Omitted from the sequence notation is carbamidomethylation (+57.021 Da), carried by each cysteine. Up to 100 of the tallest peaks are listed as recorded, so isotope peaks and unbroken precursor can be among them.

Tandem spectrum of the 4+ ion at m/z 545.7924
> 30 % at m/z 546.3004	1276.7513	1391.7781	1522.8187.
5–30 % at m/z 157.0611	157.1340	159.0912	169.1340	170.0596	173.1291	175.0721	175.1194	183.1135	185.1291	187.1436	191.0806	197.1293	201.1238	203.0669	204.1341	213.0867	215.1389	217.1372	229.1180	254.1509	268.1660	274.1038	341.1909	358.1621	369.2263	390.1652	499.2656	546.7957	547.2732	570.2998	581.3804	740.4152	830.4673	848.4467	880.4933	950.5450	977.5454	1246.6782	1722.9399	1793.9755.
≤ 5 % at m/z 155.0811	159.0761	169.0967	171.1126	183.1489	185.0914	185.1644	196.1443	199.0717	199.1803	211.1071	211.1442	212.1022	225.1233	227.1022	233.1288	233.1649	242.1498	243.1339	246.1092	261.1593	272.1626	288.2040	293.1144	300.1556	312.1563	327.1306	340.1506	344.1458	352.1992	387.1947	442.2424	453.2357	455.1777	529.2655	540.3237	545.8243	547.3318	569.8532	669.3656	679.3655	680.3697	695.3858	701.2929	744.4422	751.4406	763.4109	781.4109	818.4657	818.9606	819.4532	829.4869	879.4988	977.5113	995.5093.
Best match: SDALASLMDGLRPIAVAGTHGK
Confidence: 99%
Could also be: nothing close
Elemental formula: C93H158N28O30S
Calculated mass: 2179.1419 Da
Error: -0.7 ppm
Share of listed intensity explained: 48%
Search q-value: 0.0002
Precursor neutral mass: 2179.140 Da
Peak identities: AL-CO internal = 157.1340, AS internal = 159.0761, GL internal = 171.1126, SL-CO internal = 173.1291, a2 = 175.0721, SL-H2O internal = 183.1135, PI-CO internal = 183.1489, AL internal = 185.1291, SL internal = 201.1238, b2 = 203.0669, y2 = 204.1341, PI internal = 211.1442, AVA internal = 242.1498, a3 = 246.1092, LAS-H2O internal = 254.1509, LAS internal = 272.1626, b3 = 274.1038, DAL internal = 300.1556, y3 = 341.1909, y4 = 442.2424, y5 = 499.2656, y6 = 570.2998, y7 = 669.3656, y8 = 740.4152, y16^2 = 818.4657, y16^2 M+1 = 818.9606, y10 = 950.5450, y13 = 1276.7513, y14 = 1391.7781, y15 = 1522.8187, y17 = 1722.9399, y18 = 1793.9755

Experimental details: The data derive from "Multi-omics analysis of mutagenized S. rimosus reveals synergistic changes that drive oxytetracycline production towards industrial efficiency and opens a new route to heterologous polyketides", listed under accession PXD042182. The sample was obtained from Streptomyces rimosus subsp. rimosus. Conditions of this sample: material: cells. The proteins had been digested by trypsin. The instrument in this experiment was Q Exactive HF. Multiply charged fragments may be listed at their singly charged m/z, since the data were charge-deconvoluted.